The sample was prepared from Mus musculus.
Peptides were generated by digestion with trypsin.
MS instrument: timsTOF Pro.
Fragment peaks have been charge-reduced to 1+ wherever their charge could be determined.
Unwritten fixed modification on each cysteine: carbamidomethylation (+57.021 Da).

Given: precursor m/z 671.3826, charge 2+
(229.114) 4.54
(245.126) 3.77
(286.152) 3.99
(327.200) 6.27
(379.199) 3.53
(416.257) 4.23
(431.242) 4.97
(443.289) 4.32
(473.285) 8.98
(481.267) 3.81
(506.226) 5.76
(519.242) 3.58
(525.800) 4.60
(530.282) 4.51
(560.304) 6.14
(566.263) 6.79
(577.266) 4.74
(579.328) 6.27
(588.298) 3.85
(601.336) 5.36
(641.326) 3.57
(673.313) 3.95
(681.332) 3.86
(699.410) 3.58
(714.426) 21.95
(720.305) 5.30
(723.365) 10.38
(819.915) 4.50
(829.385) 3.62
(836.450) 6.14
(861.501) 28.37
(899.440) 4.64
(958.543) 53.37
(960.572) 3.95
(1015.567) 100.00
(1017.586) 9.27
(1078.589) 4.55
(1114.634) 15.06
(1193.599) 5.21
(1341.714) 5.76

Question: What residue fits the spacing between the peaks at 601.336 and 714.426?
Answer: They sit 113.090 apart, and that matches leucine or isoleucine (L/I) (residue mass 113.084).

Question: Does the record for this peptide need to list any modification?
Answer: No.

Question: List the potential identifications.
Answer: AGVVGPFLQGLQR
Est. probability: 99%

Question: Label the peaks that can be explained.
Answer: 1015.57 = y9 | 958.54 = y8 | 861.50 = y7 | 714.43 = y6 | 1114.63 = y10 | 473.29 = y4 | 327.20 = b4 | 601.34 = y5 | 416.26 = y3 | 286.15 = y2-NH3 | 245.13 = internal PF

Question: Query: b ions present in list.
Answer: b4.

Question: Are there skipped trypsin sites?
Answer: None.